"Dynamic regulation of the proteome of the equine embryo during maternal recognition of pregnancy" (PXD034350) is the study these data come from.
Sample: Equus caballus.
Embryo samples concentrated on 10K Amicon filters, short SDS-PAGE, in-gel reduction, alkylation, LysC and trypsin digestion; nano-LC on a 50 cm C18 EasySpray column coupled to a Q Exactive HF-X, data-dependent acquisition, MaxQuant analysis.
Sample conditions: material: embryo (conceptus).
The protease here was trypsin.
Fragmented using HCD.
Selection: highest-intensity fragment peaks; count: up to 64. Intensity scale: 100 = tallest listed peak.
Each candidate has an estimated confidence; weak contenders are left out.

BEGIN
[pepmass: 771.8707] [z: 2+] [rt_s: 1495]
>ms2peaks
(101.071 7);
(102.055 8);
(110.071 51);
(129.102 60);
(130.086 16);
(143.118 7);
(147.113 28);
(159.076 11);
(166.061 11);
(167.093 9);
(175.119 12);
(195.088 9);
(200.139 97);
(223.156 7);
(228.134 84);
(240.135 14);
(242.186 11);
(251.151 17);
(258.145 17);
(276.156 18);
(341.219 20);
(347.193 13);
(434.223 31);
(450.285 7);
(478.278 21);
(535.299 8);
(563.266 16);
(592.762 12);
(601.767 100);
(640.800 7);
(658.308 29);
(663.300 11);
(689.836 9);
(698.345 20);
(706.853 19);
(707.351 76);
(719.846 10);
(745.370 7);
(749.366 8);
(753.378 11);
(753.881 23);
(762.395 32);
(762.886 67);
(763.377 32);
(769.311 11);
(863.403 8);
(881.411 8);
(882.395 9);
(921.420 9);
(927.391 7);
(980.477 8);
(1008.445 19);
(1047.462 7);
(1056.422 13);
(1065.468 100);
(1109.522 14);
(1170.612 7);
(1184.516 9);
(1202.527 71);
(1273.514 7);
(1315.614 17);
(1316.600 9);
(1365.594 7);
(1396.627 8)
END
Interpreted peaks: 147.113 y(1) | 276.156 y(2) | 347.193 y(3) | 434.223 y(4) | 563.266 y(5) | 749.366 y(7) | 921.420 y(8) | 1008.445 y(9) | 1065.468 y(10) | 1202.527 y(11) | 601.767 y(11)^2 | 1315.614 y(12) | 658.308 y(12)^2 | 228.134 b(2) | 341.219 b(3) | 478.278 b(4) | 535.299 b(5) | 881.411 b(8) | 980.477 b(9) | 1109.522 b(10) | 1396.627 b(13) | 129.102 y(1)-H2O | 130.086 y(1)-NH3 | 258.145 y(2)-H2O | 1047.462 y(10)-H2O | 1184.516 y(11)-H2O | 592.762 y(11)-H2O^2 | 863.403 b(8)-H2O | 200.139 a(2) | 450.285 a(4) | 159.076 int SA | 167.093 int HG-CO | 195.088 int HG | 223.156 int IH-CO | 251.151 int IH | 102.055 Imm-E | 110.071 Imm-H
Candidate sequences:
1) NIIHGSD[Carbamidomethyl]SVESAEK, 0.90
Modified residues: carbamidomethylation on D7
Share of listed intensity explained: 68%
Backbone bonds with an ion: 12 of 13
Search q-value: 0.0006
Protein: Nucleoside diphosphate kinase (NME1, A0A9L0RRS1)
Protein positions: 343-356
Taxon: Equus caballus
Order taken from the database: N1-I2